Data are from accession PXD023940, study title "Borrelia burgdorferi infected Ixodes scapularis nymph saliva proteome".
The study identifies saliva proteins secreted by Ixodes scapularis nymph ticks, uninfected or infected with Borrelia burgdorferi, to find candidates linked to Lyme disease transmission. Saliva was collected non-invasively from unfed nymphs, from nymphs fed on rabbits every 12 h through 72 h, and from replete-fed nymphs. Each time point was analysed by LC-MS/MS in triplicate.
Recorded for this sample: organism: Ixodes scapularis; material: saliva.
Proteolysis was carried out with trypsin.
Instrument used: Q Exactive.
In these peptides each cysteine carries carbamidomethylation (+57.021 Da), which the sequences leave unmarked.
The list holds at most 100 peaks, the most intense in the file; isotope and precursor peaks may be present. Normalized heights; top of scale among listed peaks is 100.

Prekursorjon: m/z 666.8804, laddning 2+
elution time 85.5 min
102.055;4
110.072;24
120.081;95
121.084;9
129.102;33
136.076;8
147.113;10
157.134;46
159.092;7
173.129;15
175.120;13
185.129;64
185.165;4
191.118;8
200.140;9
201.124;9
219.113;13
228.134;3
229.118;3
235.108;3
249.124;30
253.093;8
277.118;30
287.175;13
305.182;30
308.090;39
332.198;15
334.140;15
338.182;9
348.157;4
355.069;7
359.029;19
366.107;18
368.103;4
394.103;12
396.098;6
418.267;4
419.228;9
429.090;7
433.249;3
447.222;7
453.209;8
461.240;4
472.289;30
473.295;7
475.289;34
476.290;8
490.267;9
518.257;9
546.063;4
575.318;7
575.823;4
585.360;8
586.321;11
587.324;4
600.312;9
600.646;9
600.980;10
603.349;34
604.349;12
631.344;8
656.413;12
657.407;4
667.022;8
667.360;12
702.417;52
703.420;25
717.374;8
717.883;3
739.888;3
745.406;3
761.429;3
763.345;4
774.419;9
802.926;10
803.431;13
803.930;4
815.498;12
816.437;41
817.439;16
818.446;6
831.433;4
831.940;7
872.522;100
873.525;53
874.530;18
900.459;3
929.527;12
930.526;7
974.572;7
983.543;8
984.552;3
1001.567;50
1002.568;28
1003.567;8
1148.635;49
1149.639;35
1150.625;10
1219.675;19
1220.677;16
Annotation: y1 (147.113), y3 (305.182), y4 (418.267), y5 (475.289), y6 (603.349), y7 (702.417), y8 (815.498), y9 (872.522), y10 (1001.567), y11 (1148.635), y12 (1219.675), b2 (185.129), b3 (332.198), b4 (461.240), b5 (518.257), b6 (631.344), y1-H2O (129.102), y3-H2O (287.175), y6-NH3 (586.321), a2 (157.134), a4 (433.249), a5 (490.267), AF-CO internal (191.118), VQ-CO internal (200.140), AF internal (219.113), VQ internal (228.134), FE-CO internal (249.124), FE internal (277.118), FEG internal (334.140), AFE internal (348.157), FEGL internal (447.222), imm E (102.055), imm F (120.081), imm F isotope (121.084), y5 isotope (476.290), y6-NH3 isotope (587.324), y6 isotope (604.349), y7 isotope (703.420), y9 isotope (873.525), y9 2nd isotope (874.530), y10 isotope (1002.568), y10 2nd isotope (1003.567), y11 isotope (1149.639), y12 isotope (1220.677)
Sequence: IAFEGLVQGIGTK - very strong, 99%
Chemical formula: C61H101N15O18; Share of listed intensity explained: 66%; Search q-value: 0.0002; Taxon: Ixodes scapularis; Observed mass: 1331.746 Da